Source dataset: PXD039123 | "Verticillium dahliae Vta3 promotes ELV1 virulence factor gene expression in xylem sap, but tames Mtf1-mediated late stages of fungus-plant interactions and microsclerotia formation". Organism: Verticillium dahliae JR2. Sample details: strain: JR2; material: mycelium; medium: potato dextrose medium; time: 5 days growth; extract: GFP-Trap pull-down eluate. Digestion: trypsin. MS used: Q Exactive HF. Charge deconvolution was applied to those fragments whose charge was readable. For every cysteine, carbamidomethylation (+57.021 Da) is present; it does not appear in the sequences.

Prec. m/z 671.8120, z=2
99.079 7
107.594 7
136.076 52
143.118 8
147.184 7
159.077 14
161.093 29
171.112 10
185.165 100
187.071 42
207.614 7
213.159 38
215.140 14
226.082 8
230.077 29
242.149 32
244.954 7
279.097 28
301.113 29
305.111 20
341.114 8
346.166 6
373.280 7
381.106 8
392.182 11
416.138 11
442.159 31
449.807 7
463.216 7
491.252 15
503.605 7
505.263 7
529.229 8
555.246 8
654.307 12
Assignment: LVYDYLGENDAA (high, 90%)
Modifications: none
Chemical formula: C60H87N13O22
Calculated monoisotopic mass: 1341.6089 Da
Precursor mass error: +0.4 ppm
Share of listed intensity explained: 53%
Bond coverage: 4 of 11
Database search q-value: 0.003
Organism: Verticillium dahliae
Observed mass: 1341.609 Da
Order not shown by the fragments: L1-V2, Y3-D4, L6-D10
Fragment annotation:
99.079 7 unknown
107.594 7 unknown
136.076 52 imm Y
143.118 8 unknown
147.184 7 unknown
159.077 14 unknown
161.093 29 y2
171.112 10 unknown
185.165 100 a2
187.071 42 unknown
207.614 7 unknown
213.159 38 b2
215.140 14 unknown
226.082 8 unknown
230.077 29 unknown
242.149 32 unknown
244.954 7 unknown
279.097 28 unknown
301.113 29 int. GEN
305.111 20 unknown
341.114 8 unknown
346.166 6 unknown
373.280 7 unknown
381.106 8 unknown
392.182 11 int. DYL
416.138 11 int. GEND
442.159 31 int. YDY
449.807 7 unknown
463.216 7 int. YLGE
491.252 15 b4
503.605 7 unknown
505.263 7 unknown
529.229 8 unknown
555.246 8 int. YDYL
654.307 12 b5